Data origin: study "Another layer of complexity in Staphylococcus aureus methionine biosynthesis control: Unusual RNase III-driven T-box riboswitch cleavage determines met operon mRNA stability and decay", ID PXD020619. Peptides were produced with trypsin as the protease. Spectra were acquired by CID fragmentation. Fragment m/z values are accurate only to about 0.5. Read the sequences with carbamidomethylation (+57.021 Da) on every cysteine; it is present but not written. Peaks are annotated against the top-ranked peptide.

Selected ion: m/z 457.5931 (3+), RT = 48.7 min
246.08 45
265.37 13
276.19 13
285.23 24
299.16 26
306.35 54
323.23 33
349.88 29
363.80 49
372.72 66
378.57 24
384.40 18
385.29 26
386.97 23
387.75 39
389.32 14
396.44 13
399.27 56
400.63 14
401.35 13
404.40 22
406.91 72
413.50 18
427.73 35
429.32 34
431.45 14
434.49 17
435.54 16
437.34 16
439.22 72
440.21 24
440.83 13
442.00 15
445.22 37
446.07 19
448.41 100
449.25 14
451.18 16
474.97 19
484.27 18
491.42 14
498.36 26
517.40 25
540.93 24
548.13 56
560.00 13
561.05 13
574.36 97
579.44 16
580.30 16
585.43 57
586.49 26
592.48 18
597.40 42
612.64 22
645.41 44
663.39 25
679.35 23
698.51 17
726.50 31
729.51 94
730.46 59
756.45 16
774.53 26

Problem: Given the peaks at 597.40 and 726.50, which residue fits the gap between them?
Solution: Observed 129.10, residue mass 129.04, matched to glutamate (E).

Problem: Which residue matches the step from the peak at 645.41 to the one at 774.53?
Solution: Gap: 129.12 | Match: glutamate (E) | Residue mass: 129.04

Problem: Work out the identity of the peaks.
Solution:
y2: 276.19
y3: 404.40
y4: 517.40
y5: 574.36
y6: 645.41
y6 2+: 323.23
y7: 774.53
y7 2+: 387.75
y8 2+: 437.34
b3: 385.29
b4: 498.36
b5: 597.40
b6: 726.50
b6 2+: 363.80
b7 2+: 399.27
b8 2+: 427.73
b9 2+: 484.27
b5-H2O: 579.44

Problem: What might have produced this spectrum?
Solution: VREIVEAGLQEK - almost certain, 99%